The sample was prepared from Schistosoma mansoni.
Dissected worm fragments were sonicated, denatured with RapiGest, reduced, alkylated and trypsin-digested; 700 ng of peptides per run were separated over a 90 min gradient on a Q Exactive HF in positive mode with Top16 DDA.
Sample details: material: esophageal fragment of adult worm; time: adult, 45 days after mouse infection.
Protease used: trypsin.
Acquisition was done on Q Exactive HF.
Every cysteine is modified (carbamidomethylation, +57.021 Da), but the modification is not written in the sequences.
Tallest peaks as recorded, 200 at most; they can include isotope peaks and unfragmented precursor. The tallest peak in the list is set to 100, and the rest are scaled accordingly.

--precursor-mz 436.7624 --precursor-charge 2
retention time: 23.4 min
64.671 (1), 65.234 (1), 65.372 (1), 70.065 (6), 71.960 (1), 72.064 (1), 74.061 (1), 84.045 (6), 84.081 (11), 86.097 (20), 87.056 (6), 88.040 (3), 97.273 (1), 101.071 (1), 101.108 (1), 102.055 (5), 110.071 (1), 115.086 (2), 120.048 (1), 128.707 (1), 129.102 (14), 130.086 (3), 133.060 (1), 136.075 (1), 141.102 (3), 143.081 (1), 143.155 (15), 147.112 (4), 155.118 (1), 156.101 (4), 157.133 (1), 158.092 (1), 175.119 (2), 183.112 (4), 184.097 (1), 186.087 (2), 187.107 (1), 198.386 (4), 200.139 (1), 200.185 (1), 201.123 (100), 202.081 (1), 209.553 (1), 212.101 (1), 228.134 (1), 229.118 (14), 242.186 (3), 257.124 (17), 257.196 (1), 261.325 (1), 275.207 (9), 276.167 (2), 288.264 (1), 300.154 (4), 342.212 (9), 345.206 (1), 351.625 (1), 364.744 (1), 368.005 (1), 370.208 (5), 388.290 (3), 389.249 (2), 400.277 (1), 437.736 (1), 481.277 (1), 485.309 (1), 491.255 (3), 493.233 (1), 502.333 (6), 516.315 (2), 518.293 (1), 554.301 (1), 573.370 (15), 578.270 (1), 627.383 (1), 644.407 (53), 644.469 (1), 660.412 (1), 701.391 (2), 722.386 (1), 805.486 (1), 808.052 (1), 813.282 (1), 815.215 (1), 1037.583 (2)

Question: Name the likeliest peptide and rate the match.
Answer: DIAANIKK
Match confidence: 99%

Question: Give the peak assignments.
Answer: 84.081 -> imm. K-NH3, 86.097 -> imm. L/I, 87.056 -> imm. N, 88.040 -> a1, 101.108 -> imm. K, 115.086 -> int AA-CO, 129.102 -> y1-H2O, 130.086 -> y1-NH3, 143.081 -> int AA, 147.112 -> y1, 158.092 -> int AN-CO, 186.087 -> int AN, 200.139 -> int NI-CO, 201.123 -> a2, 228.134 -> int NI, 229.118 -> b2, 242.186 -> int IK, 257.124 -> int AAN, 257.196 -> y2-H2O, 275.207 -> y2, 300.154 -> b3, 370.208 -> int IAAN, 388.290 -> y3, 485.309 -> y4-NH3, 502.333 -> y4, 573.370 -> y5, 627.383 -> y6-NH3, 644.407 -> y6

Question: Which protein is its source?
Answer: Dynein light chain (DLC, Q94758), residues 37 to 44.

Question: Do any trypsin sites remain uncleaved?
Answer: 1; cleavage was missed after K7.